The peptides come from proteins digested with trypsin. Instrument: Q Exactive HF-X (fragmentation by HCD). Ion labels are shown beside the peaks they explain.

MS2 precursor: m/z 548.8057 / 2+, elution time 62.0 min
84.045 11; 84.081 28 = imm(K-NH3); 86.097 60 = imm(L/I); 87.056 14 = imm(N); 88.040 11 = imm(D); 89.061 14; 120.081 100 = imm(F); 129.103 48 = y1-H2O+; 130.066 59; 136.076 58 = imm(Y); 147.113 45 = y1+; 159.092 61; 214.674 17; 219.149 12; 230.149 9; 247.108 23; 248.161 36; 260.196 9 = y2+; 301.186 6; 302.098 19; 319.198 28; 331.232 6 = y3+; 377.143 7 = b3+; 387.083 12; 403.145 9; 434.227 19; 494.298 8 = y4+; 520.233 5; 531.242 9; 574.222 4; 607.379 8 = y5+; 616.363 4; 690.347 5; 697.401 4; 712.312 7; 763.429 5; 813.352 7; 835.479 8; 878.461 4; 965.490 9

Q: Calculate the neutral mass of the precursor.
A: 1095.597 Da [(m/z − 1.00728) × 2].

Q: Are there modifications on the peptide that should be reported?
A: Modifications to report: none.

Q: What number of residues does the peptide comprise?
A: Number of residues: 9.

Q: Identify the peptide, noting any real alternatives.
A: FNDIIYAIK (confidence 99%)

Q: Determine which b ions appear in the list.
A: b3.

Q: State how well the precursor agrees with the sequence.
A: +0.4 ppm, based on a calculated m/z of 548.8055.

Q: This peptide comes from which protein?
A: Ubiquitin-like protein, putative (PF3D7_1132000, Q8II45), residues 241 to 249.

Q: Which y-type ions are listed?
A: y1, y2, y3, y4 and y5.